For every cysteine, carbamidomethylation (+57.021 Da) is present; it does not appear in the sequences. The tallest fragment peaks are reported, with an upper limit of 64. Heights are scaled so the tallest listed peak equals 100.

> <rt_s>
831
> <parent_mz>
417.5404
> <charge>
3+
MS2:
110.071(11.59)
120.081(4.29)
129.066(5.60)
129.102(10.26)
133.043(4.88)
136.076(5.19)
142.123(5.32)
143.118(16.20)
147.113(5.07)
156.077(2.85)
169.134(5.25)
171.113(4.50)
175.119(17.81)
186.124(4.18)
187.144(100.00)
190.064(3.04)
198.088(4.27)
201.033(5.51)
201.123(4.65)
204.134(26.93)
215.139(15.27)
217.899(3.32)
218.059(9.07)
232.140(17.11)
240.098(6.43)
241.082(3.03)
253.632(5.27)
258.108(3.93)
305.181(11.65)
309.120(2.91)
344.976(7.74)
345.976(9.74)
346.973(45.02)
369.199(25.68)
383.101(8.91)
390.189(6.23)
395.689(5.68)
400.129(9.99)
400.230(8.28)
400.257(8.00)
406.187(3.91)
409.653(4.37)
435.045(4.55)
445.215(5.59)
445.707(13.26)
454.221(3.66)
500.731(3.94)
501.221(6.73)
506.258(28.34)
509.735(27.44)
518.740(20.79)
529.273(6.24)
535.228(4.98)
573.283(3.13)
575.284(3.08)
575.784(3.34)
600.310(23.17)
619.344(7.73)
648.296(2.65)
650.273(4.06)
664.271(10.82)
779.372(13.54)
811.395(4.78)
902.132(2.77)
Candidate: TIEQCIHHGR - 99%
Modifications: only the fixed ones | Error: +0.6 ppm | Share of listed intensity explained: 50% | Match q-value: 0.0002 | Measured neutral mass: 1249.599 Da
Interpreted peaks:
y1 175.12
y2 232.14
y3 369.20
y4 506.26
y4^2+ 253.63
y5 619.34
y6 779.37
y6^2+ 390.19
y7^2+ 454.22
y8^2+ 518.74
y9^2+ 575.28
b2 215.14
y7-17^2+ 445.71
y8-18^2+ 509.74
a2 187.14
internal EQ-18 240.10
internal EQ 258.11
immonium H 110.07
immonium C(cam) 133.04
y9^2+ isotope 575.78

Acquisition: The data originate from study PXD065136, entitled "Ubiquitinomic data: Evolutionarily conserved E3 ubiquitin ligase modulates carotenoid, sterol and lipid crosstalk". The biological source of the sample is Phaffia rhodozyma. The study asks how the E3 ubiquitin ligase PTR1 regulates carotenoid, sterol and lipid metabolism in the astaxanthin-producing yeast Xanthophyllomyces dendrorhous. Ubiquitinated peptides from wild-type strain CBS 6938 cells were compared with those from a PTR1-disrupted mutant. Recorded for this sample: strain: CBS 6938; material: cells; time: 12 h culture; extract: K-ε-GG ubiquitin remnant peptide enrichment. The peptides come from proteins digested with trypsin. Instrument and fragmentation method: Q Exactive HF-X, HCD.